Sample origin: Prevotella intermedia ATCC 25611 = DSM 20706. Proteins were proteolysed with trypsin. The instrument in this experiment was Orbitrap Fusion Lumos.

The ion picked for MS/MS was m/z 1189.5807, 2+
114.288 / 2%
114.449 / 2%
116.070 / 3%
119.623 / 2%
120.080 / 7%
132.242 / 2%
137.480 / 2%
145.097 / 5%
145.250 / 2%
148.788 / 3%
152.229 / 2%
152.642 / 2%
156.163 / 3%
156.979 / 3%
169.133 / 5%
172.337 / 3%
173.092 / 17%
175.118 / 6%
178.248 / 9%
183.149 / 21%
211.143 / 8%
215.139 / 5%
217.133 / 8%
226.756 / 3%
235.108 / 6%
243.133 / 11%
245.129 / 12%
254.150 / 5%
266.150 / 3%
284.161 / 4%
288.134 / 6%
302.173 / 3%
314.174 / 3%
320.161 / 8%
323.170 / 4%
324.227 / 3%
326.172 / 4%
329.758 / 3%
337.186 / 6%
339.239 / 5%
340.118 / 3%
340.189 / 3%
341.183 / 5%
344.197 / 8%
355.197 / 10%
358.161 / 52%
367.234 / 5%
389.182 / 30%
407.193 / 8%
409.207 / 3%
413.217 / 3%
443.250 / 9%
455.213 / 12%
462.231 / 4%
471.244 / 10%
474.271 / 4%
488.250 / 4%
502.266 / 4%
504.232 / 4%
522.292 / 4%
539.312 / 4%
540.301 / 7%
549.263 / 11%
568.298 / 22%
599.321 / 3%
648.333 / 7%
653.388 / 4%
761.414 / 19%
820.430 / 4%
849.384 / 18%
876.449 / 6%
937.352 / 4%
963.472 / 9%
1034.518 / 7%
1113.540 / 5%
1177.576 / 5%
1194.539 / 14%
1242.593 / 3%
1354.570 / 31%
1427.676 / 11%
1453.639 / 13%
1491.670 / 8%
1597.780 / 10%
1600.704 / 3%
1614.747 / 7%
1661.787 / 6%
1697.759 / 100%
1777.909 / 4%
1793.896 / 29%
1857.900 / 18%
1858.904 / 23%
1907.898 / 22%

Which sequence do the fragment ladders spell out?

A neutral mass of 2377.147 Da follows from the precursor at m/z 1189.5807 with charge 2+.

y series (read from the C-terminus; start 19.018, water plus a proton):
y1 175.118: +156.100 = R
y 462.231: +287.113 = a mass that would fit T + W
y 549.263: +87.032 = S
y 648.333: +99.070 = V
y 761.414: +113.081 = L/I
y 876.449: +115.035 = D
y 963.472: +87.023 = S
y 1034.518: +71.046 = A
y 1194.539: +160.021 = C(+57.02)
y 1354.570: +160.031 = C(+57.02)
y 1453.639: +99.069 = V
y 1600.704: +147.065 = F
y 1697.759: +97.055 = P
y 1907.898: +210.139 = a mass that would fit L/I + P
Gap from the last y ion to MH+: 470.26 = a gap (residues unknown)

b ions read from the N-terminal end; the starting point is a proton (1.007):
b2 243.133: +242.126 = a mass that would fit E + L/I, or K + N
b3 358.161: +115.028 = D
b4 471.244: +113.083 = L/I
b5 568.298: +97.054 = P

From b 568.298, y 1697.759 and the neutral mass: 113.10 = L/I

That gives [242.126 Da]DLPLPFVC[+57.0215]C[+57.0215]ASDLVS[287.113 Da]R; these steps do not settle the rest. Leu and Ile weigh the same, so both are written L.

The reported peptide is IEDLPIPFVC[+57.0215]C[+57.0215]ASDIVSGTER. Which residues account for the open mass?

Gap 242.126 -> IE (242.127)
Gap 287.113 -> GTE (287.112)
Whole peptide: calculated 2377.129 Da, measured 2377.147.

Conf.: very likely, 90%
Assignments: {"120.080": "immonium F", "175.118": "y1", "183.149": "int(LP-CO)", "211.143": "int(LP)", "215.139": "a2", "217.133": "int(PF-CO)", "243.133": "b2", "245.129": "int(PF)", "324.227": "int(LPI)", "326.172": "int(DLP)", "344.197": "int(PFV)", "358.161": "b3", "443.250": "a4", "455.213": "int(EDLP)", "462.231": "y4", "471.244": "b4", "540.301": "a5", "549.263": "y5", "568.298": "b5", "648.333": "y6", "761.414": "y7", "849.384": "y15++", "876.449": "y8", "963.472": "y9", "1034.518": "y10", "1194.539": "y11", "1354.570": "y12", "1453.639": "y13", "1600.704": "y14", "1697.759": "y15", "1907.898": "y17"}